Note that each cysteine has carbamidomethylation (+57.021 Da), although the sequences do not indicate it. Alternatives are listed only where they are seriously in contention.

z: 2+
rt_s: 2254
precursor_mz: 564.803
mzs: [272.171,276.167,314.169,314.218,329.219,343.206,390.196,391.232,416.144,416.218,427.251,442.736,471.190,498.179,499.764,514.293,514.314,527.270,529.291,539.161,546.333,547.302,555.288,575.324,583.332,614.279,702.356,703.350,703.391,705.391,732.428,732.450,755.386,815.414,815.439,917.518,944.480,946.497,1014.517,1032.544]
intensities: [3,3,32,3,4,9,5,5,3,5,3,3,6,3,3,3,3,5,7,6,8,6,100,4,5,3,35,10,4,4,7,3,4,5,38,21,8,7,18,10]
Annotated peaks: 272.171 = y2 +PR, 343.206 = y3 +A, 555.288 = y5 +PD, 702.356 = y6 +F, 815.439 = y7 +L, 944.480 = y8 +E, 314.169 = b3 +LAE, 427.251 = b4 +L
Peptide call: LAELFPDAPR
Confidence: 0.99
Explained intensity: 55%
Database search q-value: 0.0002
Source protein: DNA helicase RecQ (CCNA_03578, A0A0H3CDG4)
Residues: 168-177
Observed mass: 1127.591 Da

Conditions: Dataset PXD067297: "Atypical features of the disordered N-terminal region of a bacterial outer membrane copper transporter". The sample is from Caulobacter vibrioides NA1000. Experimental condition: strain: NA1000; medium: PYE. The peptides result from digestion with trypsin. Instrument | timsTOF Pro.